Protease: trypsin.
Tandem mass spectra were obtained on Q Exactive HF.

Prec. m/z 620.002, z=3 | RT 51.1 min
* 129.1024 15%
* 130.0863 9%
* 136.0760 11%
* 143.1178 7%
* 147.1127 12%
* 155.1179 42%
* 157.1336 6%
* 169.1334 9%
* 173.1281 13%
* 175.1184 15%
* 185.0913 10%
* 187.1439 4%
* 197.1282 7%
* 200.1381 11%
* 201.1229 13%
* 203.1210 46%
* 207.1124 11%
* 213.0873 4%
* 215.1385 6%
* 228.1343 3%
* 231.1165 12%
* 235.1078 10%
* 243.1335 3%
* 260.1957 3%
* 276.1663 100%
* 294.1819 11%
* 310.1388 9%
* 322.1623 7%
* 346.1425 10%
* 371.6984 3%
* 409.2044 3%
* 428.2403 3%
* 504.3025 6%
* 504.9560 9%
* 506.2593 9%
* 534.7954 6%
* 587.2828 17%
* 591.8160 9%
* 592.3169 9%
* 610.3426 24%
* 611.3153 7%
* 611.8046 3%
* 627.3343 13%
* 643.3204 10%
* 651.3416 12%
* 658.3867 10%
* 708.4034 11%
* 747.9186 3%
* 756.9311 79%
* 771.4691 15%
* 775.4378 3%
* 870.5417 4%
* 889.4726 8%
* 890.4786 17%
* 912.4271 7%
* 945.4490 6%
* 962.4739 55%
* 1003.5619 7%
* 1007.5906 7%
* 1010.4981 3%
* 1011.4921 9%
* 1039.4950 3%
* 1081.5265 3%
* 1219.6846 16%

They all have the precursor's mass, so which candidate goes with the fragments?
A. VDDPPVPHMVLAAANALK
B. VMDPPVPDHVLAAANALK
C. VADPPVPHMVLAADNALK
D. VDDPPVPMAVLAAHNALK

Candidate B. Per candidate, the matched b and y ions number 6 for A, 14 for B, 3 for C and 4 for D.

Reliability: 99%
Marked peaks:
129.1024	y1-H2O
130.0863	y1-NH3
147.1127	y1
203.1210	a2
231.1165	b2
260.1957	y2
294.1819	y6(2+)
310.1388	internal DPP
346.1425	b3
409.2044	internal DPPV
504.3025	y10(2+)
504.9560	y15(3+)
506.2593	internal PPVPD
610.3426	y12(2+)
643.3204	internal PPVPDH
658.3867	y7
708.4034	y14(2+)
747.9186	y15-H2O(2+)
756.9311	y15(2+)
771.4691	y8
870.5417	y9
1007.5906	y10
1219.6846	y12